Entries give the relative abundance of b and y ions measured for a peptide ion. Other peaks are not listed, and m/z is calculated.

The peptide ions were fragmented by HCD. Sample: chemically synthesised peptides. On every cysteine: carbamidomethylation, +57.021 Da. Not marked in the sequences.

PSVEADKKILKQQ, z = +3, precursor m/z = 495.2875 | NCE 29
| 147.08 | 23 | (y1)
| 185.09 | 27 | (b2)
| 275.14 | 14 | (y2)
| 284.16 | 9 | (b3)
| 379.25 | 18 | (y6^2+)
| 403.23 | 14 | (y3)
| 413.20 | 14 | (b4)
| 428.23 | 23 | (b8^2+)
| 443.30 | 100 | (y7^2+)
| 484.77 | 14 | (b9^2+)
| 516.31 | 23 | (y4)
| 536.33 | 9 | (y9^2+)
| 599.27 | 32 | (b6)
| 600.85 | 18 | (y10^2+)
| 605.36 | 9 | (b11^2+)
| 629.40 | 27 | (y5)
| 650.39 | 41 | (y11^2+)
| 669.39 | 9 | (b12^2+)
| 693.90 | 86 | (y12^2+)
| 757.49 | 9 | (y6)

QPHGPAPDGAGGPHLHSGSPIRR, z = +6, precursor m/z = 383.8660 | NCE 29
| 175.12 | 38 | (y1)
| 226.12 | 4 | (b2)
| 259.13 | 6 | (b5^2+)
| 271.18 | 8 | (y4^2+)
| 294.65 | 5 | (b6^2+)
| 343.21 | 10 | (y6^2+)
| 363.18 | 26 | (b3)
| 386.72 | 36 | (y7^2+)
| 387.22 | 45 | (y10^3+)
| 419.57 | 38 | (y11^3+)
| 429.20 | 8 | (b9^2+)
| 438.58 | 21 | (y12^3+)
| 455.25 | 71 | (y8^2+)
| 457.58 | 100 | (y13^3+)
| 481.26 | 20 | (y14^3+)
| 500.27 | 11 | (y15^3+)
| 511.80 | 68 | (y9^2+)
| 538.61 | 8 | (y16^3+)
| 541.36 | 6 | (y4)
| 580.33 | 36 | (y10^2+)
| 588.29 | 14 | (b6)
| 628.85 | 18 | (y11^2+)
| 657.36 | 6 | (y12^2+)
| 685.41 | 5 | (y6)
| 685.87 | 22 | (y13^2+)
| 749.90 | 4 | (y15^2+)
| 772.44 | 7 | (y7)
| 807.42 | 4 | (y16^2+)
| 909.50 | 4 | (y8)

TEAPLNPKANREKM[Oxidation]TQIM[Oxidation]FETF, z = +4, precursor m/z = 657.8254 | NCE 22
| 166.09 | 45 | (y1)
| 231.10 | 59 | (b2)
| 267.13 | 31 | (y2)
| 302.13 | 14 | (b3)
| 696.02 | 4 | (b18^3+)
| 745.04 | 16 | (b19^3+)
| 776.39 | 33 | (y19^3+)
| 788.06 | 33 | (b20^3+)
| 800.07 | 100 | (y20^3+)
| 821.74 | 18 | (b21^3+)
| 843.08 | 10 | (y21^3+)
| 1117.06 | 4 | (b19^2+)

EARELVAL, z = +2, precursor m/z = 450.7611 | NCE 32
| 132.10 | 75 | (y1)
| 203.14 | 54 | (y2)
| 243.62 | 1 | (b4^2+)
| 300.16 | 2 | (b5^2+)
| 349.70 | 1 | (b6^2+)
| 357.19 | 7 | (b3)
| 486.23 | 13 | (b4)
| 599.31 | 72 | (b5)
| 698.38 | 100 | (b6)
| 700.44 | 1 | (y6)
| 769.42 | 52 | (b7)